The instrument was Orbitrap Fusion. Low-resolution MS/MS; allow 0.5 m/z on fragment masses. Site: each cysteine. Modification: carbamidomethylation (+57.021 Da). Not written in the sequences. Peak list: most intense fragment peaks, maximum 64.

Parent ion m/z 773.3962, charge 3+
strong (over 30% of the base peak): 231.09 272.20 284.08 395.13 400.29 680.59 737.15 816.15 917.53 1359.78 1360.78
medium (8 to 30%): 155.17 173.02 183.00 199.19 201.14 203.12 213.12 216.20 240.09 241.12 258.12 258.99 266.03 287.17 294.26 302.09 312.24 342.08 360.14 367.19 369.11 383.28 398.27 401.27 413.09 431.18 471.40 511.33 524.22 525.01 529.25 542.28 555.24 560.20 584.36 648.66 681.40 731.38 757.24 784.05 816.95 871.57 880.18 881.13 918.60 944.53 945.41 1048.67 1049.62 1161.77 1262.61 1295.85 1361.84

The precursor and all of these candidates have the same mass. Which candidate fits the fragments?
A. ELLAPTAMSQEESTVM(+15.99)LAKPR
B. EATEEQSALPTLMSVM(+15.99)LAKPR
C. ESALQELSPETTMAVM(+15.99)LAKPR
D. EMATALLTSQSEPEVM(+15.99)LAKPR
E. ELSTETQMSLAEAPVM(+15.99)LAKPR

Candidate B. The b and y ion matches total 7 for A, 20 for B, 8 for C, 10 for D and 10 for E.

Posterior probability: 0.99
Peak labels: [(680.59, "y12^2+"), (1359.78, "y12"), (1360.78, "y12 13C"), (816.15, "y15^2+"), (284.08, "b3-H2O"), (917.53, "y8"), (737.15, "y13^2+"), (400.29, "y3"), (272.20, "y2"), (413.09, "b4-H2O"), (173.02, "a2"), (1048.67, "y9"), (201.14, "b2"), (731.38, "y6"), (880.18, "y16^2+"), (183.00, "b2-H2O"), (302.09, "b3"), (1049.62, "y9 13C"), (542.28, "b5-H2O"), (431.18, "b4"), (560.20, "b5"), (918.60, "y8 13C"), (944.53, "y17^2+"), (471.40, "y4"), (584.36, "y5"), (757.24, "b7-H2O"), (1161.77, "y10"), (383.28, "y3-NH3"), (1262.61, "y11")]